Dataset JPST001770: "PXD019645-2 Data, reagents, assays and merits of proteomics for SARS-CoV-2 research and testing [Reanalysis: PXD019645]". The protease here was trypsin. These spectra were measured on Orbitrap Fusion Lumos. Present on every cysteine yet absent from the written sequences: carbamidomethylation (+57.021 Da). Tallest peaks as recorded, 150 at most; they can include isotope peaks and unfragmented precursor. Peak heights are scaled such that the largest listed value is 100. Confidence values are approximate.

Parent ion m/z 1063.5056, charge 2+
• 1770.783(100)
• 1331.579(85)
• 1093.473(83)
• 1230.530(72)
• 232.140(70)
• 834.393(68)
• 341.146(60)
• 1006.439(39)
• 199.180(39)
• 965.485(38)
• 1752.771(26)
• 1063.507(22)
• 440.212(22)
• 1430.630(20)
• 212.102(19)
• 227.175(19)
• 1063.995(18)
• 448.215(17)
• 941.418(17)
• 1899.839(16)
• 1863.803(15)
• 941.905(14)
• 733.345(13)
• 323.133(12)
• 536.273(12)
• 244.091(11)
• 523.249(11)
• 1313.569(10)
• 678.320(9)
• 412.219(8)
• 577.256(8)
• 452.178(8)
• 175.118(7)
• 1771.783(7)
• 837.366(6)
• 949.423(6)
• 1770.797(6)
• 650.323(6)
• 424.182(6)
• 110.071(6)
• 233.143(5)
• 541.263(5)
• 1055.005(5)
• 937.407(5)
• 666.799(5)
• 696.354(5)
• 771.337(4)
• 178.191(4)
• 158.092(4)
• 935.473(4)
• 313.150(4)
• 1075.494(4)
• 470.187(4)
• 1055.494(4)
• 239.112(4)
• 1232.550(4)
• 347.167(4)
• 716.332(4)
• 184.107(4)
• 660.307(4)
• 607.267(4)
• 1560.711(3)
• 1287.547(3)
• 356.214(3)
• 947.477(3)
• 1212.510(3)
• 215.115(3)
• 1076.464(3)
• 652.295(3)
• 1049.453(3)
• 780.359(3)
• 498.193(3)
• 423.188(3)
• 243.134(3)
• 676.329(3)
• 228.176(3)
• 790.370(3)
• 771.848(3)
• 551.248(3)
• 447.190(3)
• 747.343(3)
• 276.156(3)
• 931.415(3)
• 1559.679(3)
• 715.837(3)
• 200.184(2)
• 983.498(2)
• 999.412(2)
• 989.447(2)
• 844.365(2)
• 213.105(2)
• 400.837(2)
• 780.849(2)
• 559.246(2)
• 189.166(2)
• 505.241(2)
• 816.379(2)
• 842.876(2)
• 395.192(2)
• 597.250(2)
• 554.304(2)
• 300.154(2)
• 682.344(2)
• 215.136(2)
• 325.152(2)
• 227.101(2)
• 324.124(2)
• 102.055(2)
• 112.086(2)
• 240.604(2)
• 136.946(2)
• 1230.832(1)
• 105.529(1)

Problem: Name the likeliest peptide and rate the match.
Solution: IIEPNEVTHSGDTGVETDGR
Chance of being right: 0.99
Competing matches: none close

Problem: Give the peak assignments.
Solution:
  102.055 Imm-E
  110.071 Imm-H
  112.086 Imm-R-17
  158.092 y1-17
  175.118 y1
  184.107 int(PN-28)
  199.180 a2
  200.184 a2 iso1
  212.102 int(PN)
  213.105 int(PN) iso1
  215.115 y2-17
  227.101 int(EP)
  227.175 b2
  228.176 b2 iso1
  232.140 y2
  233.143 y2 iso1
  239.112 int(TH)
  243.134 int(IE)
  244.091 int(NE)
  323.133 int(EPN-18)
  341.146 int(EPN)
  347.167 y3
  356.214 b3
  440.212 int(PNEV)
  448.215 y4
  470.187 int(EPNE)
  541.263 int(PNEVT)
  559.246 y5-18
  577.256 y5
  676.329 y6
  678.320 int(PNEVTH)
  696.354 b6
  733.345 y7
  771.337 y15-18^2
  816.379 y8-18
  834.393 y8
  837.366 y16^2
  931.415 y9-18
  941.418 y18-18^2
  941.905 y18-17^2
  949.423 y9
  1006.439 y10
  1063.507 p^2
  1093.473 y11
  1212.510 y12-18
  1230.530 y12
  1313.569 y13-18
  1331.579 y13
  1559.679 y15
  1752.771 y17-18
  1770.783 y17
  1771.783 y17 iso1
  1899.839 y18

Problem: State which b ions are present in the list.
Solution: b2, b3 and b6.

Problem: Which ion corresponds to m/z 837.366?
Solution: m/z 837.366 is labelled y16^2, which refers to the last 16 residues (NEVTHSGDTGVETDGR), charge 2+.

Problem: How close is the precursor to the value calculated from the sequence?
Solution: +2.0 ppm, based on a calculated m/z of 1063.5035.